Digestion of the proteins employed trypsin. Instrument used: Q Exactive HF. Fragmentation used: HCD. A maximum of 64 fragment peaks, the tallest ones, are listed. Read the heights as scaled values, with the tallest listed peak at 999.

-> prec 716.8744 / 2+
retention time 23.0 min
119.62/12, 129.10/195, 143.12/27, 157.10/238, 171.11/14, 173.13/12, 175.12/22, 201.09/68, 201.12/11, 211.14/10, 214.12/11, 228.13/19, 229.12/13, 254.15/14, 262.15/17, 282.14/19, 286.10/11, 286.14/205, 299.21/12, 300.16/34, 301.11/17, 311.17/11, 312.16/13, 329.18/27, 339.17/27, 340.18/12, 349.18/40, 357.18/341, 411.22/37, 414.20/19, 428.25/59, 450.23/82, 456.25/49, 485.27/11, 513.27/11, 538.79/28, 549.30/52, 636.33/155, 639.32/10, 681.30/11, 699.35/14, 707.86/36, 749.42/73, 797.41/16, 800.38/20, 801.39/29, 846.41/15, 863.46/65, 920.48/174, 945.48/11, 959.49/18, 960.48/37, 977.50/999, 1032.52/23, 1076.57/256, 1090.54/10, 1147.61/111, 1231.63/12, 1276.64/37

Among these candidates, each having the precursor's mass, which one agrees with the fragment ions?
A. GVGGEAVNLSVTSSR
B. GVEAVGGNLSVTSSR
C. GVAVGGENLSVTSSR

B = GVEAVGGNLSVTSSR.

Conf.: near certain
Interpreted peaks: 977.50 is y10, 357.18 is b4, 1076.57 is y11, 157.10 is b2, 286.14 is b3, 129.10 is a2, 920.48 is y9, 636.33 is y6, 1147.61 is y12, 450.23 is y4, 749.42 is y7, 201.09 is int EA, 863.46 is y8, 428.25 is a5, 549.30 is y5, 456.25 is b5, 349.18 is y3, 1276.64 is y13, 960.48 is y10-NH3, 707.86 is precursor-H2O++, 300.16 is int VEA, 538.79 is y11++, 339.17 is b4-H2O, 143.12 is int AV-CO, 329.18 is a4, 175.12 is y1, 282.14 is int VEA-H2O, 228.13 is int NL, 959.49 is y10-H2O, 262.15 is y2, 797.41 is b9, 171.11 is int AV, 229.12 is int VE, 173.13 is int LS-CO, 201.12 is int LS, 513.27 is b6, 214.12 is int VGG, 485.27 is a6